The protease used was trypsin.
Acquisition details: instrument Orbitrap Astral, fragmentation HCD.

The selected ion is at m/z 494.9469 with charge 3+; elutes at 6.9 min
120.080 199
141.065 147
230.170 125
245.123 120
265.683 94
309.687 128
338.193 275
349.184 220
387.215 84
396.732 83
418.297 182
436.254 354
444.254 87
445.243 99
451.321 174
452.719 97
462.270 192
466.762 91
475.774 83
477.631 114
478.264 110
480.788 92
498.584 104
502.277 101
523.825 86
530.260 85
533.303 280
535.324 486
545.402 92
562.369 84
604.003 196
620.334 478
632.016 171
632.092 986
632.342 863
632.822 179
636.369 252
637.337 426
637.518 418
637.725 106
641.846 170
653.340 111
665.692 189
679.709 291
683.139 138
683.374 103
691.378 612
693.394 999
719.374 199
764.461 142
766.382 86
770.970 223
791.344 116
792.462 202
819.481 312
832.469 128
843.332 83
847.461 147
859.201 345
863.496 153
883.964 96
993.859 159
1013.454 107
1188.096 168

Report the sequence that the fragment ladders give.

Precursor m/z 494.9469, charge 3+, neutral mass 1481.819 Da.

For the y series, read from the C-terminus and start from water plus a proton (19.018):
y 349.184: +330.166 = a gap, not read here
y 462.270: +113.086 = L/I
y 533.303: +71.033 = A
y 620.334: +87.031 = S
y 691.378: +71.044 = A
y 847.461: +156.083 = a gap, perhaps R, or G + V
Between the last y ion and the whole peptide (MH+): 635.37 = a gap, not read here

b series | from N-terminus | start H+ (1.007):
b1 436.254: +435.247 = M with the terminal +304.21
b2 535.324: +99.070 = V
b3 636.369: +101.045 = T
b4 693.394: +57.025 = G
b5 792.462: +99.068 = V
b6 863.496: +71.034 = A

Putting the steps together: (+304.21)-MVTGVASAL{330.166}. This is not a full sequence. Leu and Ile weigh the same, so both are written L.

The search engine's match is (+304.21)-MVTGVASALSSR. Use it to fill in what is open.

SSR weighs 330.165, for the gap of 330.166.
Total: 1481.820 Da calculated, 1481.819 Da from the precursor.

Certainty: near certain, 99%
Peak identities: 349.184: y3; 462.270: y4; 533.303: y5; 620.334: y6; 691.378: y7; 847.461: y9; 436.254: b1; 535.324: b2; 636.369: b3; 693.394: b4; 792.462: b5; 863.496: b6; 245.123: y2-17; 444.254: y4-18; 445.243: y4-17; 387.215: y8-17^2; 764.461: a5